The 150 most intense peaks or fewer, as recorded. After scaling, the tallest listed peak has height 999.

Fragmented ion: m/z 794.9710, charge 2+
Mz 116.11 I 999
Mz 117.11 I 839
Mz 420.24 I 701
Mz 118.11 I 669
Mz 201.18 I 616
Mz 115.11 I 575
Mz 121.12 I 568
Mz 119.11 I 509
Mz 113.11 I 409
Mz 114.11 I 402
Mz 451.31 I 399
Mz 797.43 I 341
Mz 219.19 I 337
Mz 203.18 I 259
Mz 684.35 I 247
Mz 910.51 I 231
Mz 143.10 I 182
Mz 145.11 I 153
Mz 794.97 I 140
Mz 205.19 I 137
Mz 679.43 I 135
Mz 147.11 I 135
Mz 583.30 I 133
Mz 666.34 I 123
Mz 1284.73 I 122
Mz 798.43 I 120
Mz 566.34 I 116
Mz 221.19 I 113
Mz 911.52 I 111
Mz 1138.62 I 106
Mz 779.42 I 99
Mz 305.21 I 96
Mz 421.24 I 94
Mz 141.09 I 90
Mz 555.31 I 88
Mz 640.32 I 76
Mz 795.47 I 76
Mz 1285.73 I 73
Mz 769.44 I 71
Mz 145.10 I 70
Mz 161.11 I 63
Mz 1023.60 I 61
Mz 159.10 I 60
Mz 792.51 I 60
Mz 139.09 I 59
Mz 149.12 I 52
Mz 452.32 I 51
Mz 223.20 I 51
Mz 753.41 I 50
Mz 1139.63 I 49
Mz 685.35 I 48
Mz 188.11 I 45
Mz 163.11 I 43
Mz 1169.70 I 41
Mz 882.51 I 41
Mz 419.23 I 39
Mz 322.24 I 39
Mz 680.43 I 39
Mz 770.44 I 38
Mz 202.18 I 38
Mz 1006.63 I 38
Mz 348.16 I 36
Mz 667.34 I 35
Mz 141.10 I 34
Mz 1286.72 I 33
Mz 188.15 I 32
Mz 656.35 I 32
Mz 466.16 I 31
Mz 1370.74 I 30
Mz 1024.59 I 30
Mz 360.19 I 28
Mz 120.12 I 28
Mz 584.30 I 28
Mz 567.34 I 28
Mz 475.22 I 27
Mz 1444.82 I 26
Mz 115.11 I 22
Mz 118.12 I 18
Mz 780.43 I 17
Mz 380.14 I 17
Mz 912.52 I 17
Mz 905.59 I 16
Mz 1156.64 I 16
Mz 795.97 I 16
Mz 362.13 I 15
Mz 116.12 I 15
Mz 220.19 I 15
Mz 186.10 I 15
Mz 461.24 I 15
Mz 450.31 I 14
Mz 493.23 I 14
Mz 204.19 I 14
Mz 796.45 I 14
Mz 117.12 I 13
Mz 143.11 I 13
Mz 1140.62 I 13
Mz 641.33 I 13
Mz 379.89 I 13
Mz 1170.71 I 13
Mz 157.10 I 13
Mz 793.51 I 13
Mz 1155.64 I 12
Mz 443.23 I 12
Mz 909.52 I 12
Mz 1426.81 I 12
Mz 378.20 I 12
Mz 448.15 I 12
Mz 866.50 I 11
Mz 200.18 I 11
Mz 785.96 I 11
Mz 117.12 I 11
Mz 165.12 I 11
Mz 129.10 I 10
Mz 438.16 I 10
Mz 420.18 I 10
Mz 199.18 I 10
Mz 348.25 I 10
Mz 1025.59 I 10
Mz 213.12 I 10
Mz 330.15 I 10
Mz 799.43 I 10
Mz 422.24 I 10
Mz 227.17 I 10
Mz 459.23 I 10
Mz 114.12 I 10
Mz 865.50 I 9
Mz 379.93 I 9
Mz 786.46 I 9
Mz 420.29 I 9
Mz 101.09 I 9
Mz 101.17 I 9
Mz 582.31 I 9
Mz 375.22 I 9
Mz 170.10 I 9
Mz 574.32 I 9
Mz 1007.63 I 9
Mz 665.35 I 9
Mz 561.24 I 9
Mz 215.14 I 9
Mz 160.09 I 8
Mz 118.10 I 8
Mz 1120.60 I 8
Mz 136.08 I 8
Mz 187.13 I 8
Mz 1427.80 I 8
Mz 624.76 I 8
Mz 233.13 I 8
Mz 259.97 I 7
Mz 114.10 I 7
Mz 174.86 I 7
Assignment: [+304.2054]-DYTLIIDK[+304.2054]
Probability correct: 99%
Other possibilities: none
Cleavages seen: 7 of 7
Precursor neutral mass: 1587.927 Da
Assignments: 113.11 = reporter ion | 114.10 = reporter ion | 114.11 = reporter ion | 114.12 = reporter ion | 115.11 = reporter ion | 115.11 = reporter ion | 116.11 = reporter ion | 116.12 = reporter ion | 117.11 = reporter ion | 117.12 = reporter ion | 118.10 = reporter ion | 118.11 = reporter ion | 118.12 = reporter ion | 119.11 = reporter ion | 120.12 = reporter ion | 121.12 = reporter ion | 136.08 = Y immonium | 199.18 = LI-CO internal | 215.14 = TL internal | 227.17 = LI internal | 305.21 = cleaved tag | 360.19 = YTL-H2O internal | 378.20 = YTL internal | 420.24 = b1 | 421.24 = b1 isotope | 422.24 = b1 2nd isotope | 451.31 = y1 | 452.32 = y1 isotope | 555.31 = a2 | 566.34 = y2 | 567.34 = y2 isotope | 583.30 = b2 | 584.30 = b2 isotope | 656.35 = a3 | 666.34 = b3-H2O | 667.34 = b3-H2O isotope | 679.43 = y3 | 680.43 = y3 isotope | 684.35 = b3 | 685.35 = b3 isotope | 769.44 = a4 | 770.44 = a4 isotope | 779.42 = b4-H2O | 780.43 = b4-H2O isotope | 785.96 = prec-H2O++ | 786.46 = prec-H2O++ isotope | 792.51 = y4 | 793.51 = y4 isotope | 794.97 = prec++ | 795.47 = prec++ isotope | 795.97 = prec++ 2nd isotope | 797.43 = b4 | 798.43 = b4 isotope | 799.43 = b4 2nd isotope | 905.59 = y5 | 910.51 = b5 | 911.52 = b5 isotope | 912.52 = b5 2nd isotope | 1006.63 = y6 | 1007.63 = y6 isotope | 1023.60 = b6 | 1024.59 = b6 isotope | 1025.59 = b6 2nd isotope | 1120.60 = b7-H2O | 1138.62 = b7 | 1139.63 = b7 isotope | 1140.62 = b7 2nd isotope | 1169.70 = y7 | 1170.71 = y7 isotope

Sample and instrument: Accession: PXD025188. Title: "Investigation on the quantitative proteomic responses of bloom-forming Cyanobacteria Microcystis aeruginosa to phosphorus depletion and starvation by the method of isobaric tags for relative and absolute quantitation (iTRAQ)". Organism of origin: Microcystis aeruginosa. Cells ground in liquid nitrogen, TCA/acetone precipitation, SDT lysis, FASP trypsin digestion, 8-plex iTRAQ labelling, pooled, SCX fractionation into 15 fractions, C18 nanoLC-MS/MS (60 min) on Q Exactive, positive mode, top-10 HCD. Experimental condition: strain: FACHB-905; material: cells; medium: BG-11 with varied phosphorus; time: 7 days; mixed conditions: phosphorus 5.4 mg/L (2 replicates), 0.054 mg/L (3 replicates), 0 mg/L (3 replicates); fraction: SCX fraction 6. The protease here was trypsin. Spectra from Q Exactive HF, fragmentation method HCD.